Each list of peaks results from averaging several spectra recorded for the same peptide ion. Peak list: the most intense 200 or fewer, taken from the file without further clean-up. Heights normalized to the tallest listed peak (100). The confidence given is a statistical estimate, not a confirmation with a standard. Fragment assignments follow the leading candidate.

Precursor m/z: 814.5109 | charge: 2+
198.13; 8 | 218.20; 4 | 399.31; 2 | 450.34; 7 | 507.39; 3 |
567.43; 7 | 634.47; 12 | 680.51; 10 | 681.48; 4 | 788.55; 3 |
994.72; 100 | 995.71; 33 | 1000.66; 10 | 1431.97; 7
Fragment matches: y2 +AK 218.20, y10 994.72, y14 1431.97, b6 634.47, b8 +PG 788.55, b10 +LV 1000.66, y10 M+1 995.71
Candidate: VPVPQIPGLVLSLPAK (90%)
Modifications: none
Formula: C78H134N18O19
Share of listed intensity explained: 80%
Bond coverage: 5 of 15
Protein: CASP-like protein 1D1 (B6U361)
Residues: 64-79
Species: Zea mays
Residues whose order the peaks leave open: V1-P2, V3-I6, P7-G8, L9-V10, L11-P14, A15-K16

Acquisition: Species: Zea mays. The spectra were recorded with HCD fragmentation. Fragment masses are of low resolution, good to about 0.5 m/z.